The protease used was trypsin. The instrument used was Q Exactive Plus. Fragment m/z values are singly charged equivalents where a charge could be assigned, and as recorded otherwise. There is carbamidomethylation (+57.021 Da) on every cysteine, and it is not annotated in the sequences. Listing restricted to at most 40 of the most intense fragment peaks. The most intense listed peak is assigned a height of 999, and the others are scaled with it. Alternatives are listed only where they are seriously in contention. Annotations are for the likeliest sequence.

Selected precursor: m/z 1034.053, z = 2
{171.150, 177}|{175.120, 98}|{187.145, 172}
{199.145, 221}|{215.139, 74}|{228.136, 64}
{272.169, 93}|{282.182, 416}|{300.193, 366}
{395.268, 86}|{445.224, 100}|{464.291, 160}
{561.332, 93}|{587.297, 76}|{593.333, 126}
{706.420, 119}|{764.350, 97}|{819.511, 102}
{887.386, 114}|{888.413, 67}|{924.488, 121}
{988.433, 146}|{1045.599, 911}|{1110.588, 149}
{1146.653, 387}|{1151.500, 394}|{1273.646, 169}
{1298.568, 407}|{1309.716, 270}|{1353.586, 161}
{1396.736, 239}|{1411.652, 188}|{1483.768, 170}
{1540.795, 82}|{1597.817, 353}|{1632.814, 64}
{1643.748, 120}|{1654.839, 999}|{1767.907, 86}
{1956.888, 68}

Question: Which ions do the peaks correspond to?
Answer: 464.291 (y4); 593.333 (y5 +E); 706.420 (y6 +L); 819.511 (y7 +L); 1045.599 (y9 +PE); 1146.653 (y10 +T); 1309.716 (y11 +Y); 1396.736 (y12 +S); 1483.768 (y13 +S); 1540.795 (y14 +G); 1597.817 (y15 +G); 1654.839 (y16 +G); 1767.907 (y17 +I); 199.145 (b2 +VV); 300.193 (b3 +T); 282.182 (b3-H2O); 395.268 (b4-H2O); 171.150 (a2); 187.145 (int. TI-CO); 215.139 (int. TI); 228.136 (int. IGG)

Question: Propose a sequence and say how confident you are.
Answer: VVTIGGGSSYTPELLEGFLK 99%